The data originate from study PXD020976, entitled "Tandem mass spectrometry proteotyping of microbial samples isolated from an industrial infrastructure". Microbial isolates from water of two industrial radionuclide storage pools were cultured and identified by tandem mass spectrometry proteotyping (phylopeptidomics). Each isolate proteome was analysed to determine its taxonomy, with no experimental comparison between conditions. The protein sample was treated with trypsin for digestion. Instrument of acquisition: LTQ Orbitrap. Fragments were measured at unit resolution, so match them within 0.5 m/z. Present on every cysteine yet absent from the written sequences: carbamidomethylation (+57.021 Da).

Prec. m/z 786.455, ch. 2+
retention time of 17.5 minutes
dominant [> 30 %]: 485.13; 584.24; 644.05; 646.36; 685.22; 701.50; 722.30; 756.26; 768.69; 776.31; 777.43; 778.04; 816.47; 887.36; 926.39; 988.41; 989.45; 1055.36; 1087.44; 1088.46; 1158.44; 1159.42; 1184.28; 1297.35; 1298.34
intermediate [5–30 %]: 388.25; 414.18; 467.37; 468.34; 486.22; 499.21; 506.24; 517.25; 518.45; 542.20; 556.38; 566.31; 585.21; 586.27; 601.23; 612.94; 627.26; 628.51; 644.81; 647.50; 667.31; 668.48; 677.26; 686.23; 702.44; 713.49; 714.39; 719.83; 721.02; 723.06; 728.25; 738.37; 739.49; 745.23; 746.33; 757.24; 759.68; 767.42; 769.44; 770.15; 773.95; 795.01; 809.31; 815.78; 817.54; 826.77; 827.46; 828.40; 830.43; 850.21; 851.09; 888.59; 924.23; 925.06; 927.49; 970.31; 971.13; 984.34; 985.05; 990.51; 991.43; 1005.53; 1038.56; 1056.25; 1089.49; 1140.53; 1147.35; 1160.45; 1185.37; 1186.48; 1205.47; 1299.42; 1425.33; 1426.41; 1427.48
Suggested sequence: GIDKAVTAAVEELKK, secure, 99%
Chemical formula: C69H122N18O23
Theoretical neutral mass: 1570.8930 Da
Share of listed intensity explained: 58%
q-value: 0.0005
Observed mass: 1570.895 Da
Interpreted peaks: [(988.41, "y9"), (1087.44, "y10"), (584.24, "b6"), (777.43, "parent-H2O²⁺"), (1158.44, "y11"), (644.05, "y12²⁺"), (887.36, "y8"), (1088.46, "y10 13C"), (989.45, "y9 13C"), (816.47, "y7"), (485.13, "b5"), (1159.42, "y11 13C"), (756.26, "b8"), (701.50, "y13²⁺"), (646.36, "y5"), (926.39, "b10"), (685.22, "b7"), (1055.36, "b11"), (745.23, "y6"), (414.18, "b4"), (585.21, "b6 13C"), (517.25, "y4"), (827.46, "b9"), (1056.25, "b11 13C"), (757.24, "b8 13C"), (817.54, "y7 13C"), (667.31, "b7-H2O"), (686.23, "b7 13C"), (828.40, "b9 13C"), (927.49, "b10 13C"), (746.33, "y6 13C"), (388.25, "y3"), (1140.53, "y11-H2O"), (486.22, "b5 13C"), (499.21, "y4-H2O"), (647.50, "y5 13C"), (809.31, "b9-H2O")]